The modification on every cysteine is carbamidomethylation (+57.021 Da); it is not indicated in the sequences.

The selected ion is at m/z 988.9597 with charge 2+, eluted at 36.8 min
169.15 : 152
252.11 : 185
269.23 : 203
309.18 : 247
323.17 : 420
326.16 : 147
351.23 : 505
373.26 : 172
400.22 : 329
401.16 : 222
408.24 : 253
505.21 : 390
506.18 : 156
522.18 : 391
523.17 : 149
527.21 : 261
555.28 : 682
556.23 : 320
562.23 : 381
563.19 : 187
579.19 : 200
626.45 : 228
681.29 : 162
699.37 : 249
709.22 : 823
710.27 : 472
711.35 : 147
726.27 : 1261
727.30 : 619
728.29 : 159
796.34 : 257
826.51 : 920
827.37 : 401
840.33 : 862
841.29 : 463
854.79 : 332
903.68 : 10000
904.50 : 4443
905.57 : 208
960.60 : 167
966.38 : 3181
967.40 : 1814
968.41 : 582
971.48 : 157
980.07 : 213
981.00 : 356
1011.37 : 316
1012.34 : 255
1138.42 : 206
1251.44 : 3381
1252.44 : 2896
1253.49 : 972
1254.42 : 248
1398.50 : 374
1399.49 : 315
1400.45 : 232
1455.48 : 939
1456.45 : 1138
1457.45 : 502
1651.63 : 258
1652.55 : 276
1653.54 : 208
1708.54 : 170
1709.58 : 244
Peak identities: y4 = 400.22 | y7 +P(ox)GE = 699.37 | y8 +P = 796.34 | y10 +P(ox)G = 966.38 | y12 +GD = 1138.42 | y13 +P(ox) = 1251.44 | y13^2 = 626.45 | y14 +F = 1398.50 | y15 +G = 1455.48 | y17 +PV = 1651.63 | y17^2 = 826.51 | y18^2 +G = 854.79 | y19^2 +P = 903.68 | b3 +GNP = 269.23 | b4 +G = 326.16 | b6 +PV = 522.18 | b7 +G = 579.19 | b8 +F = 726.27 | b11 +P(ox)GD = 1011.37 | y7-H2O = 681.29 | b3-NH3 = 252.11 | b4-NH3 = 309.18 | b6-NH3 = 505.21 | b7-NH3 = 562.23 | b8-NH3 = 709.22 | precursor-H2O^2 = 980.07 | b6-NH3 isotope = 506.18 | b6 isotope = 523.17 | b7-NH3 isotope = 563.19 | b8-NH3 isotope = 710.27 | b8 isotope = 727.30 | y10 isotope = 967.40 | b11 isotope = 1012.34 | y13 isotope = 1252.44 | y14 isotope = 1399.49 | y17 isotope = 1652.55
Proposed peptide: GNPGPVGFP(ox)GDP(ox)GPP(ox)GEAGPR (confidence 75%) or another sequence or form (confidence 25%)
Measured neutral mass: 1975.905 Da

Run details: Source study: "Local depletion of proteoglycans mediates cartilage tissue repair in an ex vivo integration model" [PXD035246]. Taxonomy: Sus scrofa domesticus. Recorded for this sample: material: articular cartilage explant; medium: SILAC DMEM with 10% dialyzed FBS, heavy arginine and lysine. Digestion was done with trypsin. Tandem mass spectra were obtained on Orbitrap Fusion Lumos by means of HCD fragmentation. MS2 resolution: low (0.5 m/z tolerance).